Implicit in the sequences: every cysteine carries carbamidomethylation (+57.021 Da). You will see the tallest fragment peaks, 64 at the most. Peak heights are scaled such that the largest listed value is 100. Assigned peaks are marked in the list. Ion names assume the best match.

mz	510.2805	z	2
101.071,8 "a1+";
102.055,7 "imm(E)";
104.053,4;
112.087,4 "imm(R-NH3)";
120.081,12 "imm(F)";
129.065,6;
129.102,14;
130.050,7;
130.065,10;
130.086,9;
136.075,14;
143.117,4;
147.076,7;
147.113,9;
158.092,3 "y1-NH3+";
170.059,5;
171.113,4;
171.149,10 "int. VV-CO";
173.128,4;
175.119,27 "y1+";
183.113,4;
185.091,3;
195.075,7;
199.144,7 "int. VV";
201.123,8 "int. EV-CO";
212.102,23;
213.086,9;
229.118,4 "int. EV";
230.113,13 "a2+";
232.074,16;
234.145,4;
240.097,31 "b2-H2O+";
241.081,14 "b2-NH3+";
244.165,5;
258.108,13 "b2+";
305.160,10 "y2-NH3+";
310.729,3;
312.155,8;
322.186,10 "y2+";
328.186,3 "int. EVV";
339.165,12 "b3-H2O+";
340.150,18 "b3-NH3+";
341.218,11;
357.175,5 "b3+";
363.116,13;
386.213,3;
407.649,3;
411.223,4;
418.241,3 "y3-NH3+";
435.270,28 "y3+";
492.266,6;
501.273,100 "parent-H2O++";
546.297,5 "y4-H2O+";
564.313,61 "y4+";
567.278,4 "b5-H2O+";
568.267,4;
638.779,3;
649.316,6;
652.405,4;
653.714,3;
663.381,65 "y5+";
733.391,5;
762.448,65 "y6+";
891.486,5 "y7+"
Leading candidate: QEVVELFR, probability 0.99
Chemical formula: C46H74N12O14; Monoisotopic mass: 1018.5447 Da; From protein: Alcohol dehydrogenase 4 (Mp_4g17380, A0AAF6BAU6); Residues: 484-491; Protein's organism: Marchantia polymorpha

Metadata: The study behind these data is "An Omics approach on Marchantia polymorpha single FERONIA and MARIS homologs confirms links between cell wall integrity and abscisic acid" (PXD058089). The sample material stems from Marchantia polymorpha. Recorded for this sample: run type: fraction series; material: thallus with rhizoids; pooled conditions: Tak-1, Tak-2, Mpfer-1, Mpmri-1; extract: strong cation exchange fractionation; fraction: SCX fraction 5. Protease: trypsin. Acquisition details: instrument Q Exactive Plus, fragmentation HCD.